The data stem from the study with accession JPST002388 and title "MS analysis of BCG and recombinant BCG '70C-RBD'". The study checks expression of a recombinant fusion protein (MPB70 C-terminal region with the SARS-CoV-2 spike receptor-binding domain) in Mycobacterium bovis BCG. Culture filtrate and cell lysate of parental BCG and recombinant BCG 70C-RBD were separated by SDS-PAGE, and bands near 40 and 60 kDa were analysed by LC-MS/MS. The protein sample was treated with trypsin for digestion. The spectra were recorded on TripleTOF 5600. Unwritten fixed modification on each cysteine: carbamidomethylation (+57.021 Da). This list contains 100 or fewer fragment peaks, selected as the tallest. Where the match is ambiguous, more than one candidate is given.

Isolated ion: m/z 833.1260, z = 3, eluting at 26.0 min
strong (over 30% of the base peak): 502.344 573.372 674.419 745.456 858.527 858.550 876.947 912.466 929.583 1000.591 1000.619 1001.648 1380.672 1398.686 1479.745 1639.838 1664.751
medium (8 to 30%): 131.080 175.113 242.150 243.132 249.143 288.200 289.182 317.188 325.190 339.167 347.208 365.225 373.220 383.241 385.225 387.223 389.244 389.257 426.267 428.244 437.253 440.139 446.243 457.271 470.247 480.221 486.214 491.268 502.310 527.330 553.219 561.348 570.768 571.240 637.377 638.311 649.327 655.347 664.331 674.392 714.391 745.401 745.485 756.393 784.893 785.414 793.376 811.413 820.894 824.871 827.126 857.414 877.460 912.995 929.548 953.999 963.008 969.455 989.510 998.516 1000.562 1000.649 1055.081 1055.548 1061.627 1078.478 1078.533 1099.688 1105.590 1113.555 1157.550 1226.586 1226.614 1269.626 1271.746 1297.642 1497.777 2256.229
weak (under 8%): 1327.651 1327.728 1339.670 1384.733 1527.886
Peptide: AGLPTSAEDKGAQATVAALATALTLR (confident, 99%)
Chemical formula: C107H185N31O37
Monoisotopic mass: 2496.3548 Da
Bonds covered: 14 of 25
Precursor neutral mass: 2496.356 Da
Order not fixed by the main ion series: A1-L3, P4-K10, G11-Q13, L25-R26
Assigned peaks:
m/z 288.200: y2 +LR
m/z 389.257: y3 +T
m/z 502.344: y4 +L
m/z 573.372: y5 +A
m/z 674.419: y6 +T
m/z 745.456: y7 +A
m/z 858.550: y8 +L
m/z 929.583: y9 +A
m/z 1000.619: y10 +A
m/z 1099.688: y11 +V
m/z 1271.746: y13 +AT
m/z 1527.886: y16 +GAQ
m/z 2256.229: y23
m/z 242.150: b3 +AGL
m/z 1226.614: b13
m/z 1297.642: b14 +A
m/z 649.327: b14^2
m/z 1398.686: b15 +T
m/z 1497.777: b16 +V
m/z 784.893: b17^2 +A
m/z 1639.838: b18 +A
m/z 876.947: b19^2 +L
m/z 912.466: b20^2 +A
m/z 963.008: b21^2 +T
m/z 998.516: b22^2 +A
m/z 1055.081: b23^2 +L
m/z 1105.590: b24^2 +T
m/z 1380.672: b15-H2O
m/z 1479.745: b16-H2O
m/z 811.413: b18-H2O^2
m/z 953.999: b21-H2O^2
m/z 989.510: b22-H2O^2
m/z 827.126: parent-H2O^3
m/z 387.223: int TALT